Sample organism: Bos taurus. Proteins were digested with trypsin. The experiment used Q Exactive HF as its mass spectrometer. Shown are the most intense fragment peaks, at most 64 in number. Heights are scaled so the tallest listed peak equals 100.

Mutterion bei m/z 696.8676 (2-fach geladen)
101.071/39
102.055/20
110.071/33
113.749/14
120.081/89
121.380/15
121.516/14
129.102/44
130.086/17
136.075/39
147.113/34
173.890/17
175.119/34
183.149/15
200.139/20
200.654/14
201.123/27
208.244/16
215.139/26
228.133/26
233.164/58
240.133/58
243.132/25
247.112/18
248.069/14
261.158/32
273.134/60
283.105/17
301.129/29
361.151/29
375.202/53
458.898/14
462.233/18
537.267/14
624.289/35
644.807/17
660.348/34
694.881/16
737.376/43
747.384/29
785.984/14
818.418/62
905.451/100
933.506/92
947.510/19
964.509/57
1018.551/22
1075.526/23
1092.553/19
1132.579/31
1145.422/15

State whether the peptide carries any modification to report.
No modification to report.

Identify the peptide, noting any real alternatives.
- FLNLSASPSMAVR [0.99]

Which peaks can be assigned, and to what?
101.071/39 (unassigned)
102.055/20 (unassigned)
110.071/33 (unassigned)
113.749/14 (unassigned)
120.081/89 (imm(F))
121.380/15 (unassigned)
121.516/14 (unassigned)
129.102/44 (unassigned)
130.086/17 (unassigned)
136.075/39 (unassigned)
147.113/34 (unassigned)
173.890/17 (unassigned)
175.119/34 (y1)
183.149/15 (unassigned)
200.139/20 (unassigned)
200.654/14 (unassigned)
201.123/27 (unassigned)
208.244/16 (unassigned)
215.139/26 (unassigned)
228.133/26 (unassigned)
233.164/58 (a2)
240.133/58 (unassigned)
243.132/25 (unassigned)
247.112/18 (unassigned)
248.069/14 (unassigned)
261.158/32 (b2)
273.134/60 (unassigned)
283.105/17 (unassigned)
301.129/29 (unassigned)
361.151/29 (unassigned)
375.202/53 (b3)
458.898/14 (unassigned)
462.233/18 (unassigned)
537.267/14 (unassigned)
624.289/35 (unassigned)
644.807/17 (unassigned)
660.348/34 (y6)
694.881/16 (unassigned)
737.376/43 (unassigned)
747.384/29 (y7)
785.984/14 (unassigned)
818.418/62 (y8)
905.451/100 (y9)
933.506/92 (unassigned)
947.510/19 (unassigned)
964.509/57 (unassigned)
1018.551/22 (unassigned)
1075.526/23 (unassigned)
1092.553/19 (unassigned)
1132.579/31 (y11)
1145.422/15 (unassigned)

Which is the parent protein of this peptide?
MMS19 nucleotide excision repair protein homolog (MMS19, E1BP36), residues 959 to 971.

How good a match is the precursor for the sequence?
Since the calculated m/z is 696.8688, the error works out to -1.8 ppm.

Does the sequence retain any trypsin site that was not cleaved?
Count: 0.

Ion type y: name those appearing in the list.
y1, y6, y7, y8, y9 and y11.